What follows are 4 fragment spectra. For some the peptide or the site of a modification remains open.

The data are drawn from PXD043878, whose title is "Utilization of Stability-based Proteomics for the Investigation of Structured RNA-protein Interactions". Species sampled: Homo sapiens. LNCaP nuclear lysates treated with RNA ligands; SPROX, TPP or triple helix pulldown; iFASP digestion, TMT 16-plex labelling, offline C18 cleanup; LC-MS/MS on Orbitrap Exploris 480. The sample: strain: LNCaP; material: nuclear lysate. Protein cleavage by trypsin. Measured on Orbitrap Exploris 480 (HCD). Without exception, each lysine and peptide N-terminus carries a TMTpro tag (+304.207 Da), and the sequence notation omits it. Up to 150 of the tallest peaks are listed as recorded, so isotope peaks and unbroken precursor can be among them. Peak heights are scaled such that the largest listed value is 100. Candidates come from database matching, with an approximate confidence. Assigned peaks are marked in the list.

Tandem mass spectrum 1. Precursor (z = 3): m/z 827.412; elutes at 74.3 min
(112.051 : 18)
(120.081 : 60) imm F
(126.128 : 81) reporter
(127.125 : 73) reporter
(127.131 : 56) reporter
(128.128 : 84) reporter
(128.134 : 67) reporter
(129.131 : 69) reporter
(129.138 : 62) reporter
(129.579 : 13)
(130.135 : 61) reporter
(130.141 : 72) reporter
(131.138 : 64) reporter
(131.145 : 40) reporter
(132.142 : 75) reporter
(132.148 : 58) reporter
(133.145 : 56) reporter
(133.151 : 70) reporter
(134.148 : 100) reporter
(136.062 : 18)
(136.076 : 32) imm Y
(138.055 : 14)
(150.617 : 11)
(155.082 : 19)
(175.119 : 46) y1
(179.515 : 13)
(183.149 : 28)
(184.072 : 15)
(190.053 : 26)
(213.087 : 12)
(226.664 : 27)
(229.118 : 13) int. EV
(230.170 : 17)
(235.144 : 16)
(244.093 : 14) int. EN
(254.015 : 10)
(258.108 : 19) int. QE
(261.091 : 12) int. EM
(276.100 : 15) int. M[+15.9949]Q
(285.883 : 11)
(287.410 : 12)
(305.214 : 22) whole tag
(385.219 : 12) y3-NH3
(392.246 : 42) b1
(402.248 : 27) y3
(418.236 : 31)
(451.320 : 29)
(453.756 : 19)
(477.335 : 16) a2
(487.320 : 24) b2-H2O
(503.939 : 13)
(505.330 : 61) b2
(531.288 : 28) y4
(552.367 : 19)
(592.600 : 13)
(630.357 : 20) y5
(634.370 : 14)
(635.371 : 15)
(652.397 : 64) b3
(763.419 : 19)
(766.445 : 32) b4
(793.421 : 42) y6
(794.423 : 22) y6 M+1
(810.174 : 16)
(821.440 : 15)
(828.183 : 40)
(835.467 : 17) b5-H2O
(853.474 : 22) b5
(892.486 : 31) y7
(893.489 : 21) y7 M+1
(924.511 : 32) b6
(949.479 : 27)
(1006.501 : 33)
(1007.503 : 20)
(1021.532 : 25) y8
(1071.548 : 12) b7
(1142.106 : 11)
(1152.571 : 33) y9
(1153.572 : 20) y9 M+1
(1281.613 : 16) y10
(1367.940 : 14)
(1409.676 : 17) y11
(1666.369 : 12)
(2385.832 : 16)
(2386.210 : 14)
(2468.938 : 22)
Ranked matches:
* SIFNSAM[+15.9949]QEMEVYVENIR	very high
Protein: MYND-type zinc finger-containing chromatin reader ZMYND8 (ZMYND8, Q9ULU4)
Position in protein: 337-354
Neutral mass: 2479.214 Da

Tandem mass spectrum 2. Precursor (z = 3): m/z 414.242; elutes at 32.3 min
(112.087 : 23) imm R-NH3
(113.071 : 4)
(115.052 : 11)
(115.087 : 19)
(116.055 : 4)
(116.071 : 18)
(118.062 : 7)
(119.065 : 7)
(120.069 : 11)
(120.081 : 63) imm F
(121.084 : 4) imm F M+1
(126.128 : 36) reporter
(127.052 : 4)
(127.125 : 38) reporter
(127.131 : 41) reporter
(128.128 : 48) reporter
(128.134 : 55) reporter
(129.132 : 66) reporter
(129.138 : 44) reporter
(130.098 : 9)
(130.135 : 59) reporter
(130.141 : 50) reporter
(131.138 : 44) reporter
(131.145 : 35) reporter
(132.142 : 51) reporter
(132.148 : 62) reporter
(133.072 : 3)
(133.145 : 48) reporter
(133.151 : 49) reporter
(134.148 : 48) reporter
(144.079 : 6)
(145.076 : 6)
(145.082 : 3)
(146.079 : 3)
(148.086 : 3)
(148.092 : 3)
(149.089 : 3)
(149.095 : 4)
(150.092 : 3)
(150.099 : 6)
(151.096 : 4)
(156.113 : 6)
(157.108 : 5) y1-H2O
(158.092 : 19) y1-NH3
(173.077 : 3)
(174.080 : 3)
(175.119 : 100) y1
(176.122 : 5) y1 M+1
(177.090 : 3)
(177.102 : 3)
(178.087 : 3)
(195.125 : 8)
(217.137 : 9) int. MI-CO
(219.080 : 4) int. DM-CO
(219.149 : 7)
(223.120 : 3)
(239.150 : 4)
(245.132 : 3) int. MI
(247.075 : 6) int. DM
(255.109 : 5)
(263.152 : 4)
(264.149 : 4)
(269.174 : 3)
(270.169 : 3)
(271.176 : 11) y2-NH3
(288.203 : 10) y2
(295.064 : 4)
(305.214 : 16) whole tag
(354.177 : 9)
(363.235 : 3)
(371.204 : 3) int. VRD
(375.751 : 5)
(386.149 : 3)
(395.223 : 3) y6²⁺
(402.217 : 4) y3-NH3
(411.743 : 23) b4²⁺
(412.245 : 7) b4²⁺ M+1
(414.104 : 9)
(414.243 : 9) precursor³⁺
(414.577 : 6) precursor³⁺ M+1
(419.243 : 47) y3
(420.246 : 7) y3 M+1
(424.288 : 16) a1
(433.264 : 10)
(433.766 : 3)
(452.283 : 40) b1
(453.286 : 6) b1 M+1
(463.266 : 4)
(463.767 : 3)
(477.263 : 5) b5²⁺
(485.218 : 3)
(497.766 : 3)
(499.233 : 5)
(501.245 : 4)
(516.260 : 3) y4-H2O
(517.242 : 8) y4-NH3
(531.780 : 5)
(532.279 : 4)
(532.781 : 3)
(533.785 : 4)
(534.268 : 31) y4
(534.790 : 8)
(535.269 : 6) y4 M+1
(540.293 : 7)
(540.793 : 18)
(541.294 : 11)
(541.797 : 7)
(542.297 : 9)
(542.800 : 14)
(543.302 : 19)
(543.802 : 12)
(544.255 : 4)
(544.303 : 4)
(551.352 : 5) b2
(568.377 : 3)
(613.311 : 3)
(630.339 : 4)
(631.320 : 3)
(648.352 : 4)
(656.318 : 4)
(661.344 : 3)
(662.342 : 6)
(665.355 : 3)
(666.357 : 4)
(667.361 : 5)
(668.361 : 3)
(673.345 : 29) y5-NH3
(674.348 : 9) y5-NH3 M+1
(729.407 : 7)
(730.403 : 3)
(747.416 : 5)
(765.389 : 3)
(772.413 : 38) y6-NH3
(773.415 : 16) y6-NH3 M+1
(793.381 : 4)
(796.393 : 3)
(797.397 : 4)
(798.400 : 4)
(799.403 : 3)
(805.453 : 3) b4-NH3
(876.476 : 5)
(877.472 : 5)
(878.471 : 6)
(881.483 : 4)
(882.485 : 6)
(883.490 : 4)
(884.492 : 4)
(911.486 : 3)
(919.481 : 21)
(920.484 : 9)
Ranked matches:
* FVRDMIR	very high
Protein: Large ribosomal subunit protein eL36 (RPL36, Q9Y3U8)
Position in protein: 39-45
Neutral mass: 1239.704 Da

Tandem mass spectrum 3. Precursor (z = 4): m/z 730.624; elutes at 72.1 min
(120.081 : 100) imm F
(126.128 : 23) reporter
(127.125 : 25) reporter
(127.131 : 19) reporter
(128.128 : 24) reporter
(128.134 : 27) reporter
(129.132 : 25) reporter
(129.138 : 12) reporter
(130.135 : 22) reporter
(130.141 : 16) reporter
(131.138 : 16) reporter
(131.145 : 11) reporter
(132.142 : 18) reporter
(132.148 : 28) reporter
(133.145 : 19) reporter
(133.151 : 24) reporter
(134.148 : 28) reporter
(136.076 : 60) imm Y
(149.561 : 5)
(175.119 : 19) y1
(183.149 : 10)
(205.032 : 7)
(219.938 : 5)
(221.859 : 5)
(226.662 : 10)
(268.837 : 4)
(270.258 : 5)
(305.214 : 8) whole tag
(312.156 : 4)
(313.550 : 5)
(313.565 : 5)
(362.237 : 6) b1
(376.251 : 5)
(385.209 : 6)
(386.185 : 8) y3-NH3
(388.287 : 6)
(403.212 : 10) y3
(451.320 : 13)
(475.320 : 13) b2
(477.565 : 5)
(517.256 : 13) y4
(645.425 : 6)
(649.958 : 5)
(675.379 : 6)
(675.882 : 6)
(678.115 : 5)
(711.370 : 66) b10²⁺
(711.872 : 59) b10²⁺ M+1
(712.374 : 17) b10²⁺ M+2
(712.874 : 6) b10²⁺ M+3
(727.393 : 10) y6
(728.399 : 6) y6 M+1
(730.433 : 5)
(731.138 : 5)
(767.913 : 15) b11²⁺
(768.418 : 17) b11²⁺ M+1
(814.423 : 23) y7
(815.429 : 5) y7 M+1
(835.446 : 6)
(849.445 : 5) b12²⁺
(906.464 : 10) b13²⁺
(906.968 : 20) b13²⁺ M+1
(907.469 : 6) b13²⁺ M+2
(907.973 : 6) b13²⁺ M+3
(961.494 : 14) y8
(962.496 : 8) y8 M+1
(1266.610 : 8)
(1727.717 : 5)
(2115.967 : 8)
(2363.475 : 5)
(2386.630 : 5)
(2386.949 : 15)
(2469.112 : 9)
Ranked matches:
* GLPYRATENDIYNFFSPLNPMR	very high
Protein: Heterogeneous nuclear ribonucleoprotein H2 (HNRNPH2, P55795)
Position in protein: 295-316
Neutral mass: 2918.467 Da

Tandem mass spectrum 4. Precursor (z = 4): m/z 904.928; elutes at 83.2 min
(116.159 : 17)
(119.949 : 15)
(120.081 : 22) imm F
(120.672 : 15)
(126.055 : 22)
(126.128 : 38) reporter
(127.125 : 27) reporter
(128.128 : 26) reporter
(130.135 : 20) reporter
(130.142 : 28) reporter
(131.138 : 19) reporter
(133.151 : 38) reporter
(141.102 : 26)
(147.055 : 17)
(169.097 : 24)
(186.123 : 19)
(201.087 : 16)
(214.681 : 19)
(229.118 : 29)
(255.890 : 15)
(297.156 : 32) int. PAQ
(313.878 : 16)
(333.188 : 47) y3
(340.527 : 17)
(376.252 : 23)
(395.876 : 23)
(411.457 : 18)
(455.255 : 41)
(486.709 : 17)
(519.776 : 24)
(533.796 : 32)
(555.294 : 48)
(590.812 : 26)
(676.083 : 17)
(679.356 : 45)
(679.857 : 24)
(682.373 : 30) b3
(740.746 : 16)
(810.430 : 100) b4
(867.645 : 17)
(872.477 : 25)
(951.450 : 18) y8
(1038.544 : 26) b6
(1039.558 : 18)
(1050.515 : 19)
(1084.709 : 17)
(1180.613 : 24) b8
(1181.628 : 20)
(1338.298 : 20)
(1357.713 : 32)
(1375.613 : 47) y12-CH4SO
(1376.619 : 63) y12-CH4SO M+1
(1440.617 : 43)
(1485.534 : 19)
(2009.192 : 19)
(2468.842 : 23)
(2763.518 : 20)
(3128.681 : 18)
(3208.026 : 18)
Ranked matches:
* FTEQVEAAVEALSSDPAQPM[+15.9949]DENEFIDASR	low
Neutral mass: 3615.683 Da